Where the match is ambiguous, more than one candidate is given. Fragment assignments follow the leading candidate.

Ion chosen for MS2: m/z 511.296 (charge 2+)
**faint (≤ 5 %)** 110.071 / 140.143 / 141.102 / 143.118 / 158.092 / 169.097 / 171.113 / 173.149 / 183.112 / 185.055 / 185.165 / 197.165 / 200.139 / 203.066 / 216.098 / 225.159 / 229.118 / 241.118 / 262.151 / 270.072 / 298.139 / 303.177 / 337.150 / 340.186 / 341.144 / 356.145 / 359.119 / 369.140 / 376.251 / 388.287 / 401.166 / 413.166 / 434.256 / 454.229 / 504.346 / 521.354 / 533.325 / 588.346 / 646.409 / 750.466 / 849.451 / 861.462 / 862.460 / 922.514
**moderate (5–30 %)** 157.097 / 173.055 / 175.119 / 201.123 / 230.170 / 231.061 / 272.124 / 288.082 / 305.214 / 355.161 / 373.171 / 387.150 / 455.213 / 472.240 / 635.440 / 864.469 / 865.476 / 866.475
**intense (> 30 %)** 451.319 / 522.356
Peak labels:
- 451.319: y1
- 522.356: y2
- 635.440: y3
- 750.466: y4
- 922.514: y6
- 157.097: b2
- 272.124: b3
- 387.150: b4
- 504.346: y2-H2O
- 369.140: b4-H2O
- 173.055: internal GD
- 201.123: internal DI-CO
- 203.066: internal DD-CO
- 229.118: internal DI
- 231.061: internal DD
- 288.082: internal GDD
- 401.166: internal GDDI
- 305.214: whole tag
Candidate peptides: {"VGDDIAK[TMTpro]": "99%"}
Modified residues: a TMTpro tag on K7; Bond coverage: 6 of 6; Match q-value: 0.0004; Observed mass: 1020.577 Da

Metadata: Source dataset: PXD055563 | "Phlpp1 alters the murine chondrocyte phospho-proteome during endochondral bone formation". Sample organism: Mus musculus. Experimental condition: material: chondrocytes; extract: total protein (unenriched); fraction: 10. The digesting enzyme was trypsin. Which instrument? Orbitrap Fusion Lumos.